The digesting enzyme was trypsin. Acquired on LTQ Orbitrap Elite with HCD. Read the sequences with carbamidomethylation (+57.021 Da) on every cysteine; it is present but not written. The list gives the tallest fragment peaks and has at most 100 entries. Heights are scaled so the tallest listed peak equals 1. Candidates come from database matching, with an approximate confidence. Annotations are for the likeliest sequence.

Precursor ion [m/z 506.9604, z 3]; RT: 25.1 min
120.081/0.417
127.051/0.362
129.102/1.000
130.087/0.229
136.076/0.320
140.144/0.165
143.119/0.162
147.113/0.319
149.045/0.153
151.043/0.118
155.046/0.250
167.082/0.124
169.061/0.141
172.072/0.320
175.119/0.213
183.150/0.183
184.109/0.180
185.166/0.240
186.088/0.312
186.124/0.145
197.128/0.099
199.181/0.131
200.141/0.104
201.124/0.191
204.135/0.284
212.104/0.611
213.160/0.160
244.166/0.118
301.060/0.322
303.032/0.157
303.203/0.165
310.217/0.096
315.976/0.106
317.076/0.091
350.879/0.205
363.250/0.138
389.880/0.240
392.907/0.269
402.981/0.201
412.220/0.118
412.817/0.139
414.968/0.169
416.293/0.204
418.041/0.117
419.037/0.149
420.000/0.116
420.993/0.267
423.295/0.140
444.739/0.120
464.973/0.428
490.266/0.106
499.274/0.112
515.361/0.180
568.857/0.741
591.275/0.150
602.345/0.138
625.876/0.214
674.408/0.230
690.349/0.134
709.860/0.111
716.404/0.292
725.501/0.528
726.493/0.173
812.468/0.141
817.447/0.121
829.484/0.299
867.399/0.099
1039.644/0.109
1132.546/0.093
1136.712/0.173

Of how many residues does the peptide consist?
The peptide has 15 residues.

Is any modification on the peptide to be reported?
No modification to report.

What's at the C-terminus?
It is lysine (K).

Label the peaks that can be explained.
147.11 [y1]; 204.14 [y2]; 303.20 [y3]; 416.29 [y4]; 515.36 [y5]; 725.50 [y7]; 363.25 [y7++]; 1039.64 [y10]; 1136.71 [y11]; 568.86 [y11++]; 625.88 [y12++]; 674.41 [y13++]; 172.07 [b2]; 129.10 [y1-H2O]; 130.09 [y1-NH3]; 186.12 [y2-H2O]; 155.05 [b2-NH3]; 412.22 [internal-PDAK]; 423.30 [internal-PIVL]

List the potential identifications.
1) GNPNPDAKPIVLVGK (secure)

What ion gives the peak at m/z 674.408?
The annotation at m/z 674.408 is y13++, which stands for the last 13 residues (PNPDAKPIVLVGK), charge 2+.

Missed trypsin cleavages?
None.

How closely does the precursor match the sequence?
Taking 506.9595 as the calculated m/z, the error equals +1.8 ppm.